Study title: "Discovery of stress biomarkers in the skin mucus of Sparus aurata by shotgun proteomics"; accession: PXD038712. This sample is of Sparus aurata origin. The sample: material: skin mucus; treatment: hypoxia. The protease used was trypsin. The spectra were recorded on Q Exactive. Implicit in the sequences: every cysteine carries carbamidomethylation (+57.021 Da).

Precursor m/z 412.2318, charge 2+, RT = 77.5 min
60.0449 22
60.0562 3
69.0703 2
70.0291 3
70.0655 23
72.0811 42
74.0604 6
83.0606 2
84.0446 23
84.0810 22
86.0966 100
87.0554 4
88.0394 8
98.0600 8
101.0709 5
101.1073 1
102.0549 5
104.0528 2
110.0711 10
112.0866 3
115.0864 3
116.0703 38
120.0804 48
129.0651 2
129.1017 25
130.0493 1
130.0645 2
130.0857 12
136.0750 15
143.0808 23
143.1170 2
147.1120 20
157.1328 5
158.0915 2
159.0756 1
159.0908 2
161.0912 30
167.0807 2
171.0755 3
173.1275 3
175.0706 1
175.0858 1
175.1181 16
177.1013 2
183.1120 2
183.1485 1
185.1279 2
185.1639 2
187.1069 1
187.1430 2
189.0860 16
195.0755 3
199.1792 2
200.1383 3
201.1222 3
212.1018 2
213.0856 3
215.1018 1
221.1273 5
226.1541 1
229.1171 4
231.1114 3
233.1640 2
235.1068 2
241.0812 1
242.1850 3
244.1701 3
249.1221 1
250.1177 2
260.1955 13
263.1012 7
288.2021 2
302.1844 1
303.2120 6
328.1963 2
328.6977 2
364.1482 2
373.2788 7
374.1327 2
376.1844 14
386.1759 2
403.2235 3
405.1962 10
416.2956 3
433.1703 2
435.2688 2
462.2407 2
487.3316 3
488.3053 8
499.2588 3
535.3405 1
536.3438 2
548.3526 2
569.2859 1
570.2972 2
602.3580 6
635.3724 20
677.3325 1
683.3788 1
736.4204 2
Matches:
1. STFDLLK 99%
Elemental formula: C38H62N8O12
Precursor error: +0.4 ppm
Bond coverage: 6 of 6
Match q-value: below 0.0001
Observed mass: 822.449 Da
Stretches of unproven order: none
Fragment annotation: 60.0449 -> a1 | 74.0604 -> T immonium | 84.0810 -> K-NH3 immonium | 86.0966 -> L/I immonium | 88.0394 -> D immonium | 101.1073 -> K immonium | 120.0804 -> F immonium | 129.1017 -> y1-H2O | 130.0857 -> y1-NH3 | 147.1120 -> y1 | 161.0912 -> a2 | 171.0755 -> b2-H2O | 189.0860 -> b2 | 201.1222 -> internal-DL-CO | 221.1273 -> internal-TF-CO | 229.1171 -> internal-DL | 231.1114 -> internal-TF-H2O | 235.1068 -> internal-FD-CO | 242.1850 -> y2-H2O | 249.1221 -> internal-TF | 260.1955 -> y2 | 263.1012 -> internal-FD | 364.1482 -> internal-TFD | 373.2788 -> y3 | 376.1844 -> internal-FDL | 403.2235 -> precursor-H2O++ | 433.1703 -> b4-H2O | 488.3053 -> y4 | 635.3724 -> y5 | 736.4204 -> y6